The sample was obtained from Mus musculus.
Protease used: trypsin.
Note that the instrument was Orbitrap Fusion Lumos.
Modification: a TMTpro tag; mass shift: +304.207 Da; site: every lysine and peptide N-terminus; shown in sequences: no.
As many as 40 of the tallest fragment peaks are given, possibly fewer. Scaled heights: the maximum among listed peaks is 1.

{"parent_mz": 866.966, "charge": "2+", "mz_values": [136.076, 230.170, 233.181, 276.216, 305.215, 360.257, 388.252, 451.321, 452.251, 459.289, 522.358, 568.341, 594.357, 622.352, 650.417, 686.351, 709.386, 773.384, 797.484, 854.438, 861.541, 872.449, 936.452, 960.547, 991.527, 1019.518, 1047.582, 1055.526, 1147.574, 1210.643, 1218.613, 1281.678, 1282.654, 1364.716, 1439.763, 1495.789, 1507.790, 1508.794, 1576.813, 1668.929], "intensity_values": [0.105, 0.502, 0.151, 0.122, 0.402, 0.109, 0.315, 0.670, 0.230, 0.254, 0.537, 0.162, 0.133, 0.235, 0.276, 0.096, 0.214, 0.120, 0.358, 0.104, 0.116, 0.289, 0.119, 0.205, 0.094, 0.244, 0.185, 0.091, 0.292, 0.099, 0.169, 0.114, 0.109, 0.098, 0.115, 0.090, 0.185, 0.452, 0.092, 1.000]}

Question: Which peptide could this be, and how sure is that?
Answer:
  M(ox)AYSYFQAK (99%)

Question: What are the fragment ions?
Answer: y(1) (451.321), y(2) (522.358), whole tag (305.215), y(4) (797.484), b(7)-CH4SO (1147.574), b(5)-CH4SO (872.449), y(3) (650.417), b(2)-CH4SO (459.289), b(6)-CH4SO (1019.518), b(3)-CH4SO (622.352), b(1) (452.251), b(4)-CH4SO (709.386), y(5) (960.547), y(6) (1047.582), b(8)-CH4SO (1218.613), b(4) (773.384), b(5) (936.452), y(8) (1281.678), immonium Y (136.076), y(7) (1210.643), b(3) (686.351)

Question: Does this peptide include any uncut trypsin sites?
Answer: None were missed.

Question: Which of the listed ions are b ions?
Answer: b1, b3, b4 and b5.

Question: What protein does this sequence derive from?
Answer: Na(+)/H(+) exchange regulatory cofactor NHE-RF3 (Pdzk1, Q9JIL4), residues 458 to 466.

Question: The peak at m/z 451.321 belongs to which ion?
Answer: m/z 451.321 is labelled y(1), which refers to the last residue (K), charge 1+.